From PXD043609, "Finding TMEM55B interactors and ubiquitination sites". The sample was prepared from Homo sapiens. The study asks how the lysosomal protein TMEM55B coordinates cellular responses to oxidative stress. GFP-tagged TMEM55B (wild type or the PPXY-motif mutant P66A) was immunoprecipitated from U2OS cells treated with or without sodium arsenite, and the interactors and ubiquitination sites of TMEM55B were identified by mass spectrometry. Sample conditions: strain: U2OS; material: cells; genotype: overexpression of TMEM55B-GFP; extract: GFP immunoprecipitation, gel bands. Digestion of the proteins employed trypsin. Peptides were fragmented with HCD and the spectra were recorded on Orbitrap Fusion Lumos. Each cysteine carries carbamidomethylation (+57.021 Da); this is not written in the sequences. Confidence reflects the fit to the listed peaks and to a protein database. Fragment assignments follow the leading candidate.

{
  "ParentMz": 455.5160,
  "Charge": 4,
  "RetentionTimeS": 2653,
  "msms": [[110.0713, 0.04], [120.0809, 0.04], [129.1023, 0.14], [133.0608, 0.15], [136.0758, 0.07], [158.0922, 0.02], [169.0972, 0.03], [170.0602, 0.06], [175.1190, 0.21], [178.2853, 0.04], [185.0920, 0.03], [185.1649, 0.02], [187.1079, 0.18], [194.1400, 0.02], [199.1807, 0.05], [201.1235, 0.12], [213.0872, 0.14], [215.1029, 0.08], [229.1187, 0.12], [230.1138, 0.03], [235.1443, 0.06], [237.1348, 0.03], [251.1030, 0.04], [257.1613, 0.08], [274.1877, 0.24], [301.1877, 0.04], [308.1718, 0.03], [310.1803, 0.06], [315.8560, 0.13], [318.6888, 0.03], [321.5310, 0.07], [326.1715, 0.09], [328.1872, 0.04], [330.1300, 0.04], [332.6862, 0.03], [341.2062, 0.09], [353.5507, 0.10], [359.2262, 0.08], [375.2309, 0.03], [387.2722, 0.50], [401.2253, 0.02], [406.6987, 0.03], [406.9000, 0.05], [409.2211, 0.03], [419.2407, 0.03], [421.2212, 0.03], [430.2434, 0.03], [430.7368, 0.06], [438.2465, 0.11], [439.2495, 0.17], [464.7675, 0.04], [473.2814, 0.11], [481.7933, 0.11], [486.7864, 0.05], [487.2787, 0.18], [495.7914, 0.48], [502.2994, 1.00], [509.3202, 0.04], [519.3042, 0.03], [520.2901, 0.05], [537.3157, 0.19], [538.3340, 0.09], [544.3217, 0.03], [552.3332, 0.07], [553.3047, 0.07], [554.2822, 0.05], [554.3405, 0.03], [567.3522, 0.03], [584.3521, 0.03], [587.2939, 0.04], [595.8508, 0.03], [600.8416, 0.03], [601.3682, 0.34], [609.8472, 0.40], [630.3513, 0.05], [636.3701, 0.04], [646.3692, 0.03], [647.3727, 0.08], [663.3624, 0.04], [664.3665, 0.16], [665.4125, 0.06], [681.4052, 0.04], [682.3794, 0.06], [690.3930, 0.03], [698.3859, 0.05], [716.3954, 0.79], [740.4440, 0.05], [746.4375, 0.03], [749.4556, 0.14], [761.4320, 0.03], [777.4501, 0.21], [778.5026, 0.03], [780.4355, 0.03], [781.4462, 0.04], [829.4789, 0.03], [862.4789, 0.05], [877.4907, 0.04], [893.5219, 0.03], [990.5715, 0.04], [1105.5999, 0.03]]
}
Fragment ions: y1 at 175.1190, y2 at 274.1877, y3 at 387.2722, y3²⁺ at 194.1400, y4 at 502.2994, y5 at 601.3682, y6 at 716.3954, y7 at 829.4789, b3 at 301.1877, b4 at 438.2465, b5 at 537.3157, b6 at 665.4125, b8 at 877.4907, b8²⁺ at 439.2495, b9 at 990.5715, b9²⁺ at 495.7914, b10²⁺ at 552.3332, b11²⁺ at 609.8472, b11³⁺ at 406.9000, y1-NH3 at 158.0922, y2-NH3 at 257.1613, y6-H2O at 698.3859, b4-NH3 at 421.2212, b5-H2O at 519.3042, b5-NH3 at 520.2901, b8-H2O²⁺ at 430.2434, b8-NH3²⁺ at 430.7368, b9-H2O²⁺ at 486.7864, b9-NH3²⁺ at 487.2787, b11-H2O²⁺ at 600.8416, a5 at 509.3202, PD-CO internal at 185.0920, DV-CO internal at 187.1079, DL-CO internal at 201.1235, PD internal at 213.0872, DV internal at 215.1029, DL internal at 229.1187, HV internal at 237.1348, AHV internal at 308.1718, PDL internal at 326.1715, IDV internal at 328.1872, DVD internal at 330.1300, TAHV internal at 409.2211, PDLID internal at 554.2822, Imm-H at 110.0713
Putative peptide: KTAHVKPDLIDVDLVR
Assignment confidence: 99%
Alternative assignments: none found
Modified residues: none
Chemical formula: C81H139N23O24
Theoretical neutral mass: 1818.0363 Da
Backbone bonds with an ion: 12 of 15
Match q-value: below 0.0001
From protein: Protein PHTF2 (PHTF2, Q8N3S3)
Position in protein: 80-95
Protein's organism: Homo sapiens
Neutral mass: 1818.035 Da